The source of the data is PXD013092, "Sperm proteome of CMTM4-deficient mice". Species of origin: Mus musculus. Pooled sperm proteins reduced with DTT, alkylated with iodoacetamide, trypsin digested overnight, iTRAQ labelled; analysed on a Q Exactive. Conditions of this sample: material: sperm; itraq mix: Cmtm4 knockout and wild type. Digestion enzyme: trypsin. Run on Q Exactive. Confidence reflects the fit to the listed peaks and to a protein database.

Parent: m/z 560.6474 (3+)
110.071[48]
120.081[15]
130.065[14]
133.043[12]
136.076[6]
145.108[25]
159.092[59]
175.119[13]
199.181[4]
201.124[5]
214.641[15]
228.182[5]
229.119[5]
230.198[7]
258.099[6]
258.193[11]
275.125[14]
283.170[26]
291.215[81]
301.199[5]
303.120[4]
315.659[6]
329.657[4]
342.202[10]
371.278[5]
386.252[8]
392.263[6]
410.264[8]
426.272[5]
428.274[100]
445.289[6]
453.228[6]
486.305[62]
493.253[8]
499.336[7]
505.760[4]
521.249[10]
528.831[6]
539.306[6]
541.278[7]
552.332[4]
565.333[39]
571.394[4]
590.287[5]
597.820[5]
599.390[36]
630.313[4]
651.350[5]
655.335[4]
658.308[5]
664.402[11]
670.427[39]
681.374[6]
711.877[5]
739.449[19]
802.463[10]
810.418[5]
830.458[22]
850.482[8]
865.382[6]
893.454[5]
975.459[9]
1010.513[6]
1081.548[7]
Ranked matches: {"[+144.1021]-ILDIAC[+57.0215]WVHHK[+144.1021]": "99%"}
Mods: an iTRAQ 4-plex tag on the N-terminus, carbamidomethylation on C6 and an iTRAQ 4-plex tag on K11
Monoisotopic mass: 1678.9221 Da
Bond coverage: 10 of 10
Protein match: Cathepsin D (Ctsd, P18242)
Residues: 112-122
Species: Mus musculus
Order taken from the database: none
Peak labels: {"110.07": "imm(H)", "133.04": "imm(C(cam))", "145.11": "cleaved tag", "159.09": "imm(W)", "201.12": "internal LD-CO", "214.64": "y_2(2+)", "229.12": "internal LD", "230.20": "a_1", "258.19": "b_1", "275.13": "internal HH", "283.17": "y_3(2+)", "291.22": "y_1", "342.20": "internal LDI", "371.28": "b_2", "410.26": "y_2-H2O", "428.27": "y_2", "486.31": "b_3", "505.76": "y_6(2+)", "541.28": "y_7(2+)", "565.33": "y_3", "571.39": "a_4", "597.82": "y_8(2+)", "599.39": "b_4", "655.34": "y_9(2+)", "664.40": "y_4", "670.43": "b_5", "711.88": "y_10(2+)", "802.46": "a_6", "830.46": "b_6", "850.48": "y_5", "1010.51": "y_6", "1081.55": "y_7"}